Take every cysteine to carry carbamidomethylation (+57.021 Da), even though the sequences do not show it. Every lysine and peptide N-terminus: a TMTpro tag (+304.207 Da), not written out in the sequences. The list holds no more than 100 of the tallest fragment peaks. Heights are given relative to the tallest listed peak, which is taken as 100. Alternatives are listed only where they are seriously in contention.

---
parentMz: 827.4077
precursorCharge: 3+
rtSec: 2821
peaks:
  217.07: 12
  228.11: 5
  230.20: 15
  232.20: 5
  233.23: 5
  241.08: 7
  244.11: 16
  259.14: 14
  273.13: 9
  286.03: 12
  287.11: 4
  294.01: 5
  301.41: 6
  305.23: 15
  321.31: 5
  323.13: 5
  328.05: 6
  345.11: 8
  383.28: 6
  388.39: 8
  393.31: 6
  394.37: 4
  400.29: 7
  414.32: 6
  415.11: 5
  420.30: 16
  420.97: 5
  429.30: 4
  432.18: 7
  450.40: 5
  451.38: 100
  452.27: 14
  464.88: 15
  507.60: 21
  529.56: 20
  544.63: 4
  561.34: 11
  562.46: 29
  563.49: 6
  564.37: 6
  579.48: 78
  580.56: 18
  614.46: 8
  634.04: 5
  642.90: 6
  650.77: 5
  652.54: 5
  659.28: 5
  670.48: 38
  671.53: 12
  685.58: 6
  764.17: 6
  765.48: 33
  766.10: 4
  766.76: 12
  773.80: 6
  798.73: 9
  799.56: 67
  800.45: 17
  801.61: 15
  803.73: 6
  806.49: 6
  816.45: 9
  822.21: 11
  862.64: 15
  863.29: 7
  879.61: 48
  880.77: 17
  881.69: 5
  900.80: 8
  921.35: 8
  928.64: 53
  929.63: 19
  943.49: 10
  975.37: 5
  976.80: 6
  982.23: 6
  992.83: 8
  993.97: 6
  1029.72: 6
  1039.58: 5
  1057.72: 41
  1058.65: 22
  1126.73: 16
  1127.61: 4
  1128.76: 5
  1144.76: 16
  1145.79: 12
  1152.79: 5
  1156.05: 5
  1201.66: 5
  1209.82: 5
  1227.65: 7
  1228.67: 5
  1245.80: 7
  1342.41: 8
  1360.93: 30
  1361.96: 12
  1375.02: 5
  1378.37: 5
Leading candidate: DSYEEESTDQINWQK
How sure: almost certain, 99%
Other contenders: n/a
Formula: C95[13C]14H164N22[15N]4O39; Theoretical neutral mass: 2479.2000 Da; Matched intensity: 64%; Bond coverage: 14 of 14; Protein match: Exonuclease 3'-5' domain-containing protein 2 (Exd2, Q8VEG4); Position in protein: 294-308; Precursor neutral mass: 2479.201 Da
Matched peaks: 451.38 is y1; 579.48 is y2; 765.48 is y3; 879.61 is y4; 992.83 is y5; 420.30 is b1; 507.60 is b2; 670.48 is b3; 799.56 is b4; 928.64 is b5; 464.88 is b5²⁺; 1057.72 is b6; 529.56 is b6²⁺; 1144.76 is b7; 1245.80 is b8; 1360.93 is b9; 562.46 is y2-NH3; 862.64 is y4-NH3; 652.54 is b3-H2O; 1039.58 is b6-H2O; 1126.73 is b7-H2O; 614.46 is b8-H2O²⁺; 452.27 is y1 M+1; 563.49 is y2-NH3 M+1; 580.56 is y2 M+1; 671.53 is b3 M+1; 800.45 is b4 M+1; 880.77 is y4 M+1; 929.63 is b5 M+1; 993.97 is y5 M+1; 1058.65 is b6 M+1; 1127.61 is b7-H2O M+1; 1145.79 is b7 M+1; 1361.96 is b9 M+1

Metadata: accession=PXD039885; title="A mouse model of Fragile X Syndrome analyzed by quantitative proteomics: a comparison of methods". Sample species: Mus musculus. Conditions of this sample: material: cerebellum; tmt mix: wild type and Fmr1 knockout. Proteins were proteolysed with trypsin. MS2 spectra: HCD, acquired on Orbitrap Eclipse. Fragments were measured at unit resolution, so match them within 0.5 m/z.